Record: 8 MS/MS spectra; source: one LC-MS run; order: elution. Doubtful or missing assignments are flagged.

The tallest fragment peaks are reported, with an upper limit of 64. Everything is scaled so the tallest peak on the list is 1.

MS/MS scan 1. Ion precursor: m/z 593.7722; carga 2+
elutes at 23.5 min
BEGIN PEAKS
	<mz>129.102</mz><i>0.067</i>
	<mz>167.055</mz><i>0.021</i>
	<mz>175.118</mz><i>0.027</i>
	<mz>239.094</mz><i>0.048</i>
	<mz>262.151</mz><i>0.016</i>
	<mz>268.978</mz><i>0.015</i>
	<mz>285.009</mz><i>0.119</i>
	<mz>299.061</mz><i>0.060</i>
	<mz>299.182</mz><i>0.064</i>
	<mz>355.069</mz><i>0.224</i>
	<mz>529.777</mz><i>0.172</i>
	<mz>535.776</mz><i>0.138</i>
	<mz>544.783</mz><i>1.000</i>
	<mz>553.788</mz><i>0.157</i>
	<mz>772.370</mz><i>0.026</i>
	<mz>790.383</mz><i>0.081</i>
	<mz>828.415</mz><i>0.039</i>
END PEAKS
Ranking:
  AARPSS[Phospho]FQSR | 0.45
  AARPS[Phospho]SFQSR | 0.40
The site of the modification is ambiguous.
Protein: Opioid growth factor receptor (OGFR, Q9NZT2) | Residues: 50-59
Fragment matches, assuming the first: y1 at 175.118, y2 at 262.151, b3 at 299.182, y7-H3PO4 at 790.383, parent-H3PO4 2+ at 544.783

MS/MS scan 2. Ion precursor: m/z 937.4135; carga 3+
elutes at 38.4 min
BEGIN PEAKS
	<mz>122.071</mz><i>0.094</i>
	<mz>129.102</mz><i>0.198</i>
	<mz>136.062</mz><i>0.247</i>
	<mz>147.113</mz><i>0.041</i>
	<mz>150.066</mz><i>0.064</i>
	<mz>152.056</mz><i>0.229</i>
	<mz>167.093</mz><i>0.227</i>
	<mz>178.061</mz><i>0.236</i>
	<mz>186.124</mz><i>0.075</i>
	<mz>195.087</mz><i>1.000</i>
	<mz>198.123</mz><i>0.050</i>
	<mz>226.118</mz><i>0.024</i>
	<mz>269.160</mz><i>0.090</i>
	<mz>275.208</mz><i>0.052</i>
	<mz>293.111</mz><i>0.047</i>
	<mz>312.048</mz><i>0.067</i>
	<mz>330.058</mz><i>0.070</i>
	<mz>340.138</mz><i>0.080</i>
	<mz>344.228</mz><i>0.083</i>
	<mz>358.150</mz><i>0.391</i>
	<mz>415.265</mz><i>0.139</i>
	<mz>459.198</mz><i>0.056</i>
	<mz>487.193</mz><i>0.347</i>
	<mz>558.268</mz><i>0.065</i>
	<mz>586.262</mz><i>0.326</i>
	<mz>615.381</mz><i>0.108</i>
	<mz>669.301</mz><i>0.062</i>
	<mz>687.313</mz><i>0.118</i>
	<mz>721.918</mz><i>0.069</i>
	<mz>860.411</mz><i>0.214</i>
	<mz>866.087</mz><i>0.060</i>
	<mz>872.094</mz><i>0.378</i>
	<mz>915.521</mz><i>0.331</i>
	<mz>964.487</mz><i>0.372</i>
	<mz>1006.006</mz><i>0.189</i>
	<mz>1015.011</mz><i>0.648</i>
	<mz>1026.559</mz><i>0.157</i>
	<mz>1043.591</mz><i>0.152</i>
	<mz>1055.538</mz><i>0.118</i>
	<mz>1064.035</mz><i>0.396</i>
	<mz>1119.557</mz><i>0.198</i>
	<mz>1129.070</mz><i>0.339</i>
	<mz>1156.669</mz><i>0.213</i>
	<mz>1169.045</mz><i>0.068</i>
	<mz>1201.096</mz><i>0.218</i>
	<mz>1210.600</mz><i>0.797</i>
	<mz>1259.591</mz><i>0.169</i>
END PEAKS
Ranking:
  GHYEVTGS[Phospho]DDETGKLQGSGVSLAS[Phospho]KK | 0.65
  GHYEVTGS[Phospho]DDETGKLQGSGVS[Phospho]LASKK | 0.10
  GHYEVT[Phospho]GSDDETGKLQGSGVSLAS[Phospho]KK | 0.10
  GHYEVTGSDDET[Phospho]GKLQGSGVSLAS[Phospho]KK | 0.05
The site of the modification is ambiguous.
Protein: Neuroblast differentiation-associated protein AHNAK (AHNAK, Q09666) | Residues: 5834-5859
Fragment matches, assuming the first: y1 at 147.113, y2 at 275.208, b2 at 195.087, b3 at 358.150, b4 at 487.193, b5 at 586.262, b6 at 687.313, y1-H2O at 129.102, y3-H3PO4 at 344.228, y4-H3PO4 at 415.265, y6-H3PO4 at 615.381, y10-H3PO4 at 915.521, y11-H3PO4 at 1043.591, y12-H3PO4 at 1156.669, y15-H3PO4 2+ at 721.918, y24-H3PO4 2+ at 1259.591, b3-H2O at 340.138, b6-H2O at 669.301, a2 at 167.093, a4 at 459.198, a5 at 558.268, int GK at 186.124, int YE at 293.111

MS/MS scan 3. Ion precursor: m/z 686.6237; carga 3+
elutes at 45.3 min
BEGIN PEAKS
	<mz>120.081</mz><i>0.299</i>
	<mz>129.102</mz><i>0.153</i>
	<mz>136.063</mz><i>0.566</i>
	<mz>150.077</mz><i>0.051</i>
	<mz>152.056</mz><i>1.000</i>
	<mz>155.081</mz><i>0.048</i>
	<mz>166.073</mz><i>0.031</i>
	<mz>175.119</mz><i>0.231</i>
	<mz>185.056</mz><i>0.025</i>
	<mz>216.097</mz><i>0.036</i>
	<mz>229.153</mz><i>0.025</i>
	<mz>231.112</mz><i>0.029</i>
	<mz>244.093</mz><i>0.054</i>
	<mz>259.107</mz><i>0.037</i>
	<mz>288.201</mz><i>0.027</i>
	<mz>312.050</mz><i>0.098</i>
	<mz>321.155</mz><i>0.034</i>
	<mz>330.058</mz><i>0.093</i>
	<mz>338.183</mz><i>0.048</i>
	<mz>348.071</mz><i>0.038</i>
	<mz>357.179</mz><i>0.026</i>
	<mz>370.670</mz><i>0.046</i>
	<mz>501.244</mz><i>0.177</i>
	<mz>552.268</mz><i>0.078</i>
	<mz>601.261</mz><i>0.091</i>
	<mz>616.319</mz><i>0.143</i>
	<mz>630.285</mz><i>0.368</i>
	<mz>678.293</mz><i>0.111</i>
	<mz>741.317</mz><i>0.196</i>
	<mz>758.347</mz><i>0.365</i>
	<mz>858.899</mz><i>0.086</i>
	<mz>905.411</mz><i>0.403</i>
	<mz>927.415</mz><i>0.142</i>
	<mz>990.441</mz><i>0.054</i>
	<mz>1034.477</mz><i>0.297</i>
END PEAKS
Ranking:
  NELRDS[Phospho]TEQFQEYYR | 0.65
  NELRDST[Phospho]EQFQEYYR | 0.35
The site of the modification is ambiguous.
Protein: WD repeat-containing protein 47 (WDR47, O94967) | Residues: 417-431
Fragment matches, assuming the first: y1 at 175.119, y2 at 338.183, y3 at 501.244, y4 at 630.285, y5 at 758.347, y6 at 905.411, b2 at 244.093, b3 at 357.179, y2-NH3 at 321.155, y5-NH3 at 741.317, y5-H2O 2+ at 370.670, y13-H3PO4 2+ at 858.899, b8-H3PO4 at 927.415, a2 at 216.097, immonium F at 120.081

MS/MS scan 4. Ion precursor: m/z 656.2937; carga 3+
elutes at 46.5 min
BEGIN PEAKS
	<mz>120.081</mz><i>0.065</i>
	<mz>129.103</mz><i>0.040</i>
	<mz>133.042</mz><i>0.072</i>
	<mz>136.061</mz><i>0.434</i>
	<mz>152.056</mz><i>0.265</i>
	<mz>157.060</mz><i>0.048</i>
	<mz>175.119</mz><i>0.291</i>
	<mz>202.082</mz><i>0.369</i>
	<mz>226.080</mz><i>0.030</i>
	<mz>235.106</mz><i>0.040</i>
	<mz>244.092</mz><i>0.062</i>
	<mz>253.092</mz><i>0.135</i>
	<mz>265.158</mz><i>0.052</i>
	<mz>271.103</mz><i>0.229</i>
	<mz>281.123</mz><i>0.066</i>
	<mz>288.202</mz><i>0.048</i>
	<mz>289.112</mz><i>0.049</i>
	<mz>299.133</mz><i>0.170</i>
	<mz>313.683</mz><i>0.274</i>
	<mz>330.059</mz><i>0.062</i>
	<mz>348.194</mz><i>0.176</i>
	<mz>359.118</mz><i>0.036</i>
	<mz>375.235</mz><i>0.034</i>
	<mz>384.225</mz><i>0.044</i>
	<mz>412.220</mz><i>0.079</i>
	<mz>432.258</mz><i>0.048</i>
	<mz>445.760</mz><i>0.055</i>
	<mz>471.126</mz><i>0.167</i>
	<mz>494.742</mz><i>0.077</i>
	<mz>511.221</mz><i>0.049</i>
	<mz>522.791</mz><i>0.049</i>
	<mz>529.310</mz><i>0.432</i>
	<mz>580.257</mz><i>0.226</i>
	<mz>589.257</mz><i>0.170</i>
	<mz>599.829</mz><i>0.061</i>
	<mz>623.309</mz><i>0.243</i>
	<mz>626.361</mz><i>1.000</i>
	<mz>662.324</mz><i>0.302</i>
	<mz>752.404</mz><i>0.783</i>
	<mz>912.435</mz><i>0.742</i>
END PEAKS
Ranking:
  NSSLGSPSNLC[Carbamidomethyl]GS[Phospho]PPGSIR | 0.99
Theoretical neutral mass: 1965.8616 Da | Backbone bonds with an ion: 8 of 18 | Protein: RING finger protein unkempt homolog (UNK, Q9C0B0) | Residues: 373-391 | Stretches of unproven order: N1-S2, L4-S13
Fragment matches: y1 at 175.119, y2 at 288.202, y3 at 375.235, y4 at 432.258, y5 at 529.310, y5 2+ at 265.158, y6 at 626.361, y6 2+ at 313.683, b2 at 202.082, b3 at 289.112, y7-H3PO4 2+ at 348.194, y8-H3PO4 at 752.404, y9-H3PO4 at 912.435, y13-H3PO4 2+ at 662.324, b3-H2O at 271.103, int PSN-H2O at 281.123, int PSN at 299.133, int PSNL at 412.220, immonium C(cam) at 133.042

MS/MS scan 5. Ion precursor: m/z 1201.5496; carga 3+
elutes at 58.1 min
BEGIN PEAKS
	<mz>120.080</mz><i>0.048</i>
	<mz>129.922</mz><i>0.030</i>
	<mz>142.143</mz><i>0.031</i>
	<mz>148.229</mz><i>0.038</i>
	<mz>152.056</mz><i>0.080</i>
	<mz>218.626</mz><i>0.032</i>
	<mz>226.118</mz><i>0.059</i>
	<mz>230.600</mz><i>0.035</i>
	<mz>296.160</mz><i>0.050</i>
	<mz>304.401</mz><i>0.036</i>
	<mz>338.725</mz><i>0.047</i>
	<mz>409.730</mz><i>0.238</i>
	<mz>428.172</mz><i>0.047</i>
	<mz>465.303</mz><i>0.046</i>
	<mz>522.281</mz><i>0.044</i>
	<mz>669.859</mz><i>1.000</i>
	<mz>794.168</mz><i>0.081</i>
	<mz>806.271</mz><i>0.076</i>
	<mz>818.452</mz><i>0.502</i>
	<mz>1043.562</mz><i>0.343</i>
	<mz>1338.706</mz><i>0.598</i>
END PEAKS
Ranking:
  SSFQITSVTTDYEGPGS[Phospho]PGASDPPTPQPPTGPPPR | 0.25
  SSFQITSVTTDY[Phospho]EGPGSPGASDPPTPQPPTGPPPR | 0.10
  S[Phospho]SFQITSVTTDYEGPGSPGASDPPTPQPPTGPPPR | 0.05
  SS[Phospho]FQITSVTTDYEGPGSPGASDPPTPQPPTGPPPR | 0.05
The site of the modification is ambiguous.
Fragment matches, assuming the first: y8 at 818.452, y8 2+ at 409.730, y10 at 1043.562, y10 2+ at 522.281, y13 at 1338.706, y13 2+ at 669.859, int PQ at 226.118, int PPT at 296.160, immonium F at 120.080

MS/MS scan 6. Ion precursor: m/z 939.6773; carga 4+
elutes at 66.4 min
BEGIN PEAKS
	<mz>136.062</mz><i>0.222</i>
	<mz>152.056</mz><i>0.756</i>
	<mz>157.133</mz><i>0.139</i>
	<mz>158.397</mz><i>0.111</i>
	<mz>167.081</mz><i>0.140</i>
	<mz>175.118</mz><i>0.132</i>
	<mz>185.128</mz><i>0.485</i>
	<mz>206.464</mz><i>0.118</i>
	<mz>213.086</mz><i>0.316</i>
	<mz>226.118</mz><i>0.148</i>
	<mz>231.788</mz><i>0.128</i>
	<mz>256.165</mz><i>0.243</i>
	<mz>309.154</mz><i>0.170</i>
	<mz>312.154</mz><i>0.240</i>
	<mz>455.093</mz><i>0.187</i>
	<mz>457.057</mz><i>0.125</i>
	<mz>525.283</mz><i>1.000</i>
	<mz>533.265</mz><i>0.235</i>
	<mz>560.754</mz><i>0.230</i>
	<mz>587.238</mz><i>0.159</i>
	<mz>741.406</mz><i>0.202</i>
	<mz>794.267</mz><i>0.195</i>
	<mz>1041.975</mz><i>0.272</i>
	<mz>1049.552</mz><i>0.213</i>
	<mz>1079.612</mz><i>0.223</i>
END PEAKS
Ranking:
  LAALKDEPQTVPDVPSFGES[Phospho]PPLS[Phospho]PIDM[Oxidation]DTQER | 0.20
  LAALKDEPQT[Phospho]VPDVPSFGESPPLS[Phospho]PIDM[Oxidation]DTQER | 0.20
  LAALKDEPQT[Phospho]VPDVPSFGES[Phospho]PPLSPIDM[Oxidation]DTQER | 0.10
The site of the modification is ambiguous.
Fragment matches, assuming the first: y1 at 175.118, y4 at 533.265, y9 2+ at 560.754, b2 at 185.128, b3 at 256.165, b7 at 741.406, b10-H2O at 1049.552, b10-H2O 2+ at 525.283, a2 at 157.133, int PD at 213.086, int PQ at 226.118, int VPD at 312.154

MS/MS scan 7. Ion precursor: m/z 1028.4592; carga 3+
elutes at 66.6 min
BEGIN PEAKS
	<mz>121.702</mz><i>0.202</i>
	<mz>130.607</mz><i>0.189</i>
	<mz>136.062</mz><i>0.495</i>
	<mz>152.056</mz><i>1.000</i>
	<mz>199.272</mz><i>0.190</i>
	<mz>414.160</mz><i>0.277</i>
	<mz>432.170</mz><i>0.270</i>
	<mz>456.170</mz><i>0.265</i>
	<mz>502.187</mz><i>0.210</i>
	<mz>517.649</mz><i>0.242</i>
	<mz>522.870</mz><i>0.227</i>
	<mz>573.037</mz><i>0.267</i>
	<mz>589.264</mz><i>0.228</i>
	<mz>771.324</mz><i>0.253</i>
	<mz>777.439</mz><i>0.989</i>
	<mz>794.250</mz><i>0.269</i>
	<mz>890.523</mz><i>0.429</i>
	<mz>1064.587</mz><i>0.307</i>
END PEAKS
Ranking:
  QSTDPFATSSTDPFS[Phospho]AANNSSITSVETLK | 0.15
  QSTDPFATS[Phospho]STDPFSAANNSSITSVETLK | 0.15
  QSTDPFATSS[Phospho]TDPFSAANNSSITSVETLK | 0.10
  QSTDPFATSST[Phospho]DPFSAANNSSITSVETLK | 0.10
The site of the modification is ambiguous.
Fragment matches, assuming the first: y7 at 777.439, y8 at 890.523, y10 at 1064.587, b4 at 432.170, b4-H2O at 414.160

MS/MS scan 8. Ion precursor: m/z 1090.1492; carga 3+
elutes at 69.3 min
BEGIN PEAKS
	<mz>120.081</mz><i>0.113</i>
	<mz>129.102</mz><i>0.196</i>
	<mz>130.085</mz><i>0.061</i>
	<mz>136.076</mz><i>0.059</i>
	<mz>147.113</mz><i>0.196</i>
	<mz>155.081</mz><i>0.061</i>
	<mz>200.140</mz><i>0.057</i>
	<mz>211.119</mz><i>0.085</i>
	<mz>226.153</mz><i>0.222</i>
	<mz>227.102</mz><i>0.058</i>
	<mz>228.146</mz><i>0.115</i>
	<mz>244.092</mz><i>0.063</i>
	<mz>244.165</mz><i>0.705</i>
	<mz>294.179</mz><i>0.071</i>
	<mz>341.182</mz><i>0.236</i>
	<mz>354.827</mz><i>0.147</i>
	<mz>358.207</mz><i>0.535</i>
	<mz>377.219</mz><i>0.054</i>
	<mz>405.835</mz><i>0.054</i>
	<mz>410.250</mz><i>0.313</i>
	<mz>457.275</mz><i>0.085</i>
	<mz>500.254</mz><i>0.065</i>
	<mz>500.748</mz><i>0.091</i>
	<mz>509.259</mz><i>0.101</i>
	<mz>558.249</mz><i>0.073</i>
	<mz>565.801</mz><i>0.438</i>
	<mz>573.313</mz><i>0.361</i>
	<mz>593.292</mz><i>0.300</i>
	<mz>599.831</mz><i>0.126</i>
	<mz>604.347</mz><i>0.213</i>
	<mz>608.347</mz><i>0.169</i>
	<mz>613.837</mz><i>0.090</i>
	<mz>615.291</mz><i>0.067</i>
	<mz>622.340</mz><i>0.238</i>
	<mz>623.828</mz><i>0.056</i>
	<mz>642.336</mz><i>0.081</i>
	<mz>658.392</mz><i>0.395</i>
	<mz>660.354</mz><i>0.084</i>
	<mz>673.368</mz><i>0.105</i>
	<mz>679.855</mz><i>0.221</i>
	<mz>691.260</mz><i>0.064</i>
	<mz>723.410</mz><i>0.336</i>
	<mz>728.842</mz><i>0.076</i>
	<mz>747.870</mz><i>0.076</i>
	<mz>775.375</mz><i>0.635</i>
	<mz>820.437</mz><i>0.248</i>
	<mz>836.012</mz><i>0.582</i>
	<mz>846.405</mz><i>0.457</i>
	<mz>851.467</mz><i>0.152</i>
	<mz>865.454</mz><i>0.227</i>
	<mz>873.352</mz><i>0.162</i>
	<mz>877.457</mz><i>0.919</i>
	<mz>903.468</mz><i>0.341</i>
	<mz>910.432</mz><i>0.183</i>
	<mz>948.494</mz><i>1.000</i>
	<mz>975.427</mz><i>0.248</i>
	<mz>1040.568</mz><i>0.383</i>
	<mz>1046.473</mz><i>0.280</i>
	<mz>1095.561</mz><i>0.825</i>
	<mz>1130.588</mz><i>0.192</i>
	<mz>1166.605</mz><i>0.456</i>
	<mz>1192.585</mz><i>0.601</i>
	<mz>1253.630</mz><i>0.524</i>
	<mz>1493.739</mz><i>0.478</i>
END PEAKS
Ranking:
  ARLS[Phospho]YSDKNLIDSMDQSAFAGFS[Phospho]FVNPK | 0.95
Theoretical neutral mass: 3267.4349 Da | Backbone bonds with an ion: 11 of 27 | Protein: Protein kinase C delta type (PRKCD, Q05655) | Residues: 642-669 | Stretches of unproven order: A1-R2, L3-D7, K8-N9, L10-D12, S13-F19, G21-S23
Fragment matches: y1 at 147.113, y2 at 244.165, y3 at 358.207, y4 at 457.275, y5 at 604.347, y8 at 975.427, y9 at 1046.473, b2 at 228.146, b7 at 873.352, b9 2+ at 558.249, b12 2+ at 728.842, y1-H2O at 129.102, y1-NH3 at 130.085, y3-NH3 at 341.182, y6-H3PO4 at 673.368, y7-H3PO4 at 820.437, y8-H3PO4 at 877.457, y9-H3PO4 at 948.494, y10-H3PO4 at 1095.561, y11-H3PO4 at 1166.605, y12-H3PO4 at 1253.630, b2-NH3 at 211.119, b4-H3PO4 at 410.250, b5-H3PO4 at 573.313, b6-H3PO4 at 660.354, b7-H3PO4 at 775.375, b8-H3PO4 at 903.468, b9-H3PO4 2+ at 509.259, b10-H3PO4 at 1130.588, b10-H3PO4 2+ at 565.801, b11-H3PO4 2+ at 622.340, b12-H3PO4 2+ at 679.855, b15-H3PO4 2+ at 846.405, b16-H3PO4 2+ at 910.432, int DQ at 244.092, immonium F at 120.081, immonium Y at 136.076

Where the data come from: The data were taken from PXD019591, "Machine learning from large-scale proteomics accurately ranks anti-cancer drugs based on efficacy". Organism: Homo sapiens. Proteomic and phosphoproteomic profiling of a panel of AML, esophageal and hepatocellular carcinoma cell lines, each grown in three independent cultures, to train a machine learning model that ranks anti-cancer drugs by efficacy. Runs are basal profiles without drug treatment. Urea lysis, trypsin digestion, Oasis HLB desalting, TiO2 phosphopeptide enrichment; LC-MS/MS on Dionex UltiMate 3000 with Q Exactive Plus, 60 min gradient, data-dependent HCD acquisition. Sample conditions: material: cancer cell line. The digesting enzyme was trypsin. The instrument was Q Exactive Plus.